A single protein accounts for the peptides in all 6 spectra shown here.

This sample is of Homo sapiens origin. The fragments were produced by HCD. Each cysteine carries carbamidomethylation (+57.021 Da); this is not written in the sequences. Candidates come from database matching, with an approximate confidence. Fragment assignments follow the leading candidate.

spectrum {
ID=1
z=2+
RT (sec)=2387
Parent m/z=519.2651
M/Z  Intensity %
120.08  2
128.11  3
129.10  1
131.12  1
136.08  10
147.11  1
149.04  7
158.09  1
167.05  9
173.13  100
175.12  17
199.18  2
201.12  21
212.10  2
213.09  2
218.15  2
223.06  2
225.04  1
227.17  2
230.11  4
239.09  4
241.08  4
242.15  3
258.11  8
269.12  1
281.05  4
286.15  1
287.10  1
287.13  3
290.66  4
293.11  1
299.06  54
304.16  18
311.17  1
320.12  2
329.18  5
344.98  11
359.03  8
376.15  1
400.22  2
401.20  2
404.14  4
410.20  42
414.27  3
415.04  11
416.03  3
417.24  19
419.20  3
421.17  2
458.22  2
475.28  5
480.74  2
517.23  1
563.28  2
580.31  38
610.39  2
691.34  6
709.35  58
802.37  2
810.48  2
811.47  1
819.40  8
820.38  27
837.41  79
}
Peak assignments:
136.08 imm. Y
158.09 y1-NH3
173.13 a2
175.12 y1
201.12 b2
230.11 int. QE-CO
242.15 int. LQ
258.11 int. QE
286.15 y2-H2O
287.13 y2-NH3
290.66 y4 2+
293.11 int. EY
304.16 y2
311.17 b3-H2O
329.18 b3
400.22 y3-NH3
410.20 y6-H2O 2+
417.24 y3
419.20 y6 2+
421.17 int. QEY
458.22 b4
563.28 y4-NH3
580.31 y4
691.34 y5-H2O
709.35 y5
819.40 y6-H2O
820.38 y6-NH3
837.41 y6
First choice: SLQEYLER 0.99

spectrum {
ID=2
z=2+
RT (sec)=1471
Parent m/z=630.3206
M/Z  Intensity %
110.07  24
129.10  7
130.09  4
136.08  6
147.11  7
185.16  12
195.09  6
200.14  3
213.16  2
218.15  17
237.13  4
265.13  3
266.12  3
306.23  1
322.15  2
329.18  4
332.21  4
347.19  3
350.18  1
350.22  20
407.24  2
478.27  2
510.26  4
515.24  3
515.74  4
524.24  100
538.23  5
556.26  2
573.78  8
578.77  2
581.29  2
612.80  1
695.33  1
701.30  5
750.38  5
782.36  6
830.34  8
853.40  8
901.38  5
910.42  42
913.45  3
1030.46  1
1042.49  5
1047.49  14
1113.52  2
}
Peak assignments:
110.07 imm. H
129.10 y1-H2O
130.09 y1-NH3
136.08 imm. Y
147.11 y1
185.16 a2
195.09 int. HG
200.14 y2-H2O
213.16 b2
218.15 y2
237.13 int. VH
266.12 int. HGA
329.18 y3-H2O
332.21 b3-H2O
347.19 y3
350.22 b3
407.24 b4
478.27 b5
510.26 y4
515.24 y10-H2O 2+
515.74 y10-NH3 2+
524.24 y10 2+
573.78 y11 2+
581.29 y5
695.33 y6
750.38 b8
782.36 y7
853.40 y8
910.42 y9
913.45 b9
1030.46 y10-NH3
1042.49 b10
1047.49 y10
1113.52 b11
First choice: IVHGASNAYEAK 0.99

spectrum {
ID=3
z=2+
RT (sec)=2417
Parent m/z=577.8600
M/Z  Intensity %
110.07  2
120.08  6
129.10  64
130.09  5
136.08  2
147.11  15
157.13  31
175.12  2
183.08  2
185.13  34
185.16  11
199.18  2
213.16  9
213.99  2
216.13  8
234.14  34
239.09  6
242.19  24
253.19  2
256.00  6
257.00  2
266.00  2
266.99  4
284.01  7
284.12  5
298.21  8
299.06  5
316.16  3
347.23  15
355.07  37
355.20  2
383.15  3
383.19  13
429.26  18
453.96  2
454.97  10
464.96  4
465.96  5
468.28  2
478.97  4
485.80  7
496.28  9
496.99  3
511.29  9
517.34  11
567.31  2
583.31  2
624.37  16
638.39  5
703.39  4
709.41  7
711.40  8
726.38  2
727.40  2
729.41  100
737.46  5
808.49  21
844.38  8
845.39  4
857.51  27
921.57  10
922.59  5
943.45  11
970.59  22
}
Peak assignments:
129.10 y1-H2O
130.09 y1-NH3
147.11 y1
157.13 a2
185.13 b2
185.16 int. VI-CO
213.16 int. VI
216.13 y2-H2O
234.14 y2
242.19 int. IK
284.12 int. PDA
298.21 b3
347.23 y3
383.19 int. PDAV
429.26 y8 2+
485.80 y9 2+
496.28 int. PDAVI
517.34 y5
583.31 int. PDAVIS
638.39 b6
709.41 b7
711.40 y7-H2O
729.41 y7
808.49 b8
857.51 y8
921.57 b9
970.59 y9
First choice: AIIKPDAVISK 0.99

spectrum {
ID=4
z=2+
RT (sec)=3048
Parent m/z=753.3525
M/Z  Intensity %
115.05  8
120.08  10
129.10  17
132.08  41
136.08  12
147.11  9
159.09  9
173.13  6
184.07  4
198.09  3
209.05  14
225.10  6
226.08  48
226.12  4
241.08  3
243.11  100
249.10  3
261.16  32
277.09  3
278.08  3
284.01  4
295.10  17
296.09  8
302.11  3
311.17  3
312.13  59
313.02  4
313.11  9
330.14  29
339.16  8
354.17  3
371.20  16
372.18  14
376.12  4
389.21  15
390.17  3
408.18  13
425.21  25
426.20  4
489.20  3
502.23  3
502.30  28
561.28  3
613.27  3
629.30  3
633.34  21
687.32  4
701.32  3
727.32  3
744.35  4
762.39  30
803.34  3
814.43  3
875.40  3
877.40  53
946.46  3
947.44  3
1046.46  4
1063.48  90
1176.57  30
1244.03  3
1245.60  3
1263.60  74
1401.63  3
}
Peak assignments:
129.10 y1-H2O
147.11 y1
159.09 imm. W
225.10 b2-H2O
226.08 b2-NH3
243.11 b2
261.16 y2
302.11 int. WD
312.13 b3-H2O
313.11 b3-NH3
330.14 b3
371.20 y3-H2O
372.18 y3-NH3
376.12 int. DEM
389.21 y3
425.21 b4-H2O
489.20 int. DEML
502.23 int. SLWD
502.30 y4
629.30 b5
633.34 y5
687.32 y11-H2O 2+
744.35 precursor-H2O 2+
877.40 y7
1046.46 y8-NH3
1063.48 y8
1176.57 y9
1245.60 y10-H2O
1263.60 y10
First choice: NQSLWDEMLQNK 0.99

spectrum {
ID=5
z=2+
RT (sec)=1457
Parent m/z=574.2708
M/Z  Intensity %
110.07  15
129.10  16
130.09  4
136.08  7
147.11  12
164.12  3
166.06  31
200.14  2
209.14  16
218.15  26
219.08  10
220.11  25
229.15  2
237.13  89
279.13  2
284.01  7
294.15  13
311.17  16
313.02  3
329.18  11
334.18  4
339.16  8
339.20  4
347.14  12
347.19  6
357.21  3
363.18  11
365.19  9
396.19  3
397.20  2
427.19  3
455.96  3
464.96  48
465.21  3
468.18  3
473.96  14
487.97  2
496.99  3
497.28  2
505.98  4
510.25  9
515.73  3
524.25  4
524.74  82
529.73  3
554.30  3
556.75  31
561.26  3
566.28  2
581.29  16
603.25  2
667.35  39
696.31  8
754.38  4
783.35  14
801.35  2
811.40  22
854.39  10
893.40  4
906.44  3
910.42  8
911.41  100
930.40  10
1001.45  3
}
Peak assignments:
110.07 imm. H
129.10 y1-H2O
130.09 y1-NH3
136.08 imm. Y
147.11 y1
200.14 y2-H2O
209.14 a2
218.15 y2
237.13 b2
294.15 b3
329.18 y3-H2O
347.19 y3
365.19 b4
510.25 y4
515.73 y10-H2O 2+
524.74 y10 2+
581.29 y5
696.31 y6
783.35 y7
801.35 b8
854.39 y8
893.40 y9-H2O
911.41 y9
930.40 b9
First choice: VHGASN(deam)AYEAK 0.99

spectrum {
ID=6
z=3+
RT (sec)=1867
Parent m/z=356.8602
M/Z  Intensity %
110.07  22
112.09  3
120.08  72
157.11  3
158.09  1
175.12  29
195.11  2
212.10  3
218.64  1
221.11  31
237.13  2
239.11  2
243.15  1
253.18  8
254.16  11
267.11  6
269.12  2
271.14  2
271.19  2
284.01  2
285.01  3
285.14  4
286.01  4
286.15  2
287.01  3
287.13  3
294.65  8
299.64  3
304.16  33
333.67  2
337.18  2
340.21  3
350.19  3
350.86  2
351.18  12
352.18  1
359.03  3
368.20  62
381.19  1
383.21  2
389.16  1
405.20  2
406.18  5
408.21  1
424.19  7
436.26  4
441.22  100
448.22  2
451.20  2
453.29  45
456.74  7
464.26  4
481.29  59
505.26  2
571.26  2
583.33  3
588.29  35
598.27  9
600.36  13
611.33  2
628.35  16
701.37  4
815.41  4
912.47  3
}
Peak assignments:
110.07 imm. H
112.09 imm. R-NH3
120.08 imm. F
157.11 y1-H2O
158.09 y1-NH3
175.12 y1
212.10 int. PN
221.11 y3 2+
237.13 b2-NH3
239.11 int. HE-CO
254.16 b2
267.11 int. HE
285.14 int. FH
286.15 y2-H2O
287.13 y2-NH3
294.65 y4 2+
304.16 y2
340.21 a3
350.19 b3-H2O
350.86 precursor-H2O 3+
351.18 precursor-NH3 3+
368.20 b3
383.21 b6 2+
408.21 y6 2+
424.19 y3-NH3
441.22 y3
448.22 y7-NH3 2+
453.29 a4
456.74 y7 2+
464.26 b4-NH3
481.29 b4
571.26 y4-NH3
588.29 y4
600.36 a5
611.33 b5-NH3
628.35 b5
701.37 y5
815.41 y6
912.47 y7
First choice: RPNLFHER 0.99

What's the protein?
Thioredoxin domain-containing protein 3 (NME8, Q8N427).

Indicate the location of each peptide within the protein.
NQSLWDEMLQNK (16-27), AIIKPDAVISK (158-168), SLQEYLER (273-280), RPNLFHER (323-330), IVHGASNAYEAK (564-575), VHGASNAYEAK (565-575).

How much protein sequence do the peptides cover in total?
Together they cover 51 out of 588 residues (9%).